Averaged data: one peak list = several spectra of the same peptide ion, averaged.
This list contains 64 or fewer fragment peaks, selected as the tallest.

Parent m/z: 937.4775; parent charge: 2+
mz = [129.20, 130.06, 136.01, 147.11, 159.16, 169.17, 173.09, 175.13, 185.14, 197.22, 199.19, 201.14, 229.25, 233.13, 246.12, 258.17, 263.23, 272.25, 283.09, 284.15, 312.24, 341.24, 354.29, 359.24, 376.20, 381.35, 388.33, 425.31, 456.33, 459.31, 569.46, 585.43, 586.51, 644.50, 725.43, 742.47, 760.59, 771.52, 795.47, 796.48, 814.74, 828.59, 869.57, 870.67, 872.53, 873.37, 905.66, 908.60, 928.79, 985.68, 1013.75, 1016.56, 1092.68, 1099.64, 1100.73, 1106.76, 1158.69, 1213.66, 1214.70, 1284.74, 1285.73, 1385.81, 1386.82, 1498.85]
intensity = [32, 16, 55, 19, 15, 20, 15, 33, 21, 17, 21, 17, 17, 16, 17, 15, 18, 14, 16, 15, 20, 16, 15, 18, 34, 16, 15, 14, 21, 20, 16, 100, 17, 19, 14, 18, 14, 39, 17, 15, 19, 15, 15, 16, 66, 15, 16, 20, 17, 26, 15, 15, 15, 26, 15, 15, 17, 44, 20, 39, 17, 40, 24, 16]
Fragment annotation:
* 175.13 = y1 +R
* 246.12 = y2 +A
* 359.24 = y3 +L
* 585.43 = y5 +PE
* 771.52 = y6 +W
* 872.53 = y7 +T
* 985.68 = y8 +L
* 1099.64 = y9 +N
* 1213.66 = y10 +N
* 1284.74 = y11 +A
* 1385.81 = y12 +T
* 1498.85 = y13 +L
* 229.25 = b2 +ID
* 376.20 = b3 +M(ox)
* 341.24 = y3-H2O
* 201.14 = a2
* 928.79 = prec-H2O 2+
* 159.16 = immonium W
* 586.51 = y5 13C
* 873.37 = y7 13C
* 1100.73 = y9 13C
* 1214.70 = y10 13C
* 1285.73 = y11 13C
ID: IDM(ox)LTANNLTWPELAR (99%)
Elemental formula: C82H132N22O26S
Order not fixed by the main ion series: I1-D2, P12-E13

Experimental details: In terms of species, the sample is from Zea mays. Acquired with HCD fragmentation. Fragment m/z values are accurate only to about 0.5.